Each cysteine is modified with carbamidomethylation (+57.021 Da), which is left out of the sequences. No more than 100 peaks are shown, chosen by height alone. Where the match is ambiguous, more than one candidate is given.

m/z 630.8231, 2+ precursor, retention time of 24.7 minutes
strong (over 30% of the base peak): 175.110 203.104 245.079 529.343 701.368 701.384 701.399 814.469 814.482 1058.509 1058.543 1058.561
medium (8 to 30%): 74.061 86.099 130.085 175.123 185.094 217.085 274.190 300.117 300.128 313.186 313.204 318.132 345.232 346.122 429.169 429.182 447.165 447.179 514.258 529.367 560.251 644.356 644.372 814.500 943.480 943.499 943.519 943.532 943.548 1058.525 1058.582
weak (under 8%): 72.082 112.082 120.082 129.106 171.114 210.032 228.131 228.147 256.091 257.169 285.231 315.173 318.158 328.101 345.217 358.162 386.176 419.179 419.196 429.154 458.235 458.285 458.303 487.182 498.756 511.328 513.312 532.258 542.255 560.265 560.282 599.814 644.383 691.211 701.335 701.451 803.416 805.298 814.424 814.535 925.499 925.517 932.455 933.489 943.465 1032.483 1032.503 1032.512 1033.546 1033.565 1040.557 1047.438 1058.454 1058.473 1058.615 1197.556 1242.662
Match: TTDEIGDALAVR (0.99)
Formula: C52H89N15O21
Calculated mass: 1259.6357 Da
Matched intensity: 39%
Protein's organism: Streptomyces globisporus
Observed mass: 1259.632 Da
Residues the ladder does not order: V11-R12
Annotation:
701.399  y7+
1058.543  y10+
175.110  a2+
529.343  y5+
203.104  b2+
814.482  y8+
447.179  b4+
185.094  b2-H2O+
318.132  b3+
943.519  y9+
345.232  y3+
300.117  b3-H2O+
429.169  b4-H2O+
86.099  immonium L/I
644.372  y6+
560.251  b5+
274.190  y2+
74.061  a1+
72.082  immonium V
1040.557  y10-H2O+
358.162  int. DEI
458.303  y4+
419.179  a4+
542.255  b5-H2O+
925.517  y9-H2O+

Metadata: Organism(s): Streptomyces globisporus. Conditions of this sample: material: mycelium; setting: rhizosphere isolate of wild medicinal plants; medium: ISP-4 broth; time: 3 days growth; extract: intracellular proteins, tryptic digest. Cleaved with trypsin. Instrument | TripleTOF 5600.